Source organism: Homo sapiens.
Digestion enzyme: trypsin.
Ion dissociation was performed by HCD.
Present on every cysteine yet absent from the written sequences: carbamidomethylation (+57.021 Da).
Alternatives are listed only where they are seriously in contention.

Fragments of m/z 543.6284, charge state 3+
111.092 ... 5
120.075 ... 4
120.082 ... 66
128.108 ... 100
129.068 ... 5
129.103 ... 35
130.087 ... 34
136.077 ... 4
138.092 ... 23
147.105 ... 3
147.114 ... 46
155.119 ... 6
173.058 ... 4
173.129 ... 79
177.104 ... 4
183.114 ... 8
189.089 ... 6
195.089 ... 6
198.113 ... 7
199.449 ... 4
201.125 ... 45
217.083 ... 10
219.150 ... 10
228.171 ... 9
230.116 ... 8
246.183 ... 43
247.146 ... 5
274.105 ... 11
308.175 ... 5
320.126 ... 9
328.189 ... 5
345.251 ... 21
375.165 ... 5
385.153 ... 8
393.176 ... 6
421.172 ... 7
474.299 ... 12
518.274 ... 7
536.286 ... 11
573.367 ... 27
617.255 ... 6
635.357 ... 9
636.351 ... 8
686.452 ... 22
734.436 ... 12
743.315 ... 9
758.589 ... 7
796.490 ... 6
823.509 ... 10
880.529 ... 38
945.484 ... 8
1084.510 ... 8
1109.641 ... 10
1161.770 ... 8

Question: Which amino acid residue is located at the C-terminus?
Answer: Lysine [K].

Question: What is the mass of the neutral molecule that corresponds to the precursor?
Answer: 1627.863 Da, i.e. (m/z − 1.00728) × 3.

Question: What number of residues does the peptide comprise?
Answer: Residue count: 15.

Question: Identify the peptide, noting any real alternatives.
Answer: VTDGFTQGHIVEVVK - very strong, 99%

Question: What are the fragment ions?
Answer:
ion	m/z
immonium F	120.08
y1-H2O	129.10
y1-NH3	130.09
y1	147.11
internal DG	173.06
y3²⁺	173.13
b2-H2O	183.11
internal TD-CO	189.09
internal GH	195.09
b2	201.13
internal TD	217.08
y2-H2O	228.17
internal TQ	230.12
y2	246.18
internal TDG	274.11
internal GHI	308.18
internal DGF	320.13
internal VEV	328.19
y3	345.25
internal TDGF	421.17
y4	474.30
y5	573.37
y6	686.45
y7	823.51
y8	880.53
y10	1109.64

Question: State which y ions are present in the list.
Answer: y1, y2, y3, y4, y5, y6, y7, y8 and y10.

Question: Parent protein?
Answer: Dynein regulatory complex protein 11 (IQCA1, Q86XH1), residues 737 to 751.

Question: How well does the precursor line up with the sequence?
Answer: The computed m/z is 543.6263; the error is therefore +3.9 ppm.

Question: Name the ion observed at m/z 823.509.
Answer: The m/z 823.509 peak is y7, meaning the last 7 residues (HIVEVVK), charge 1+.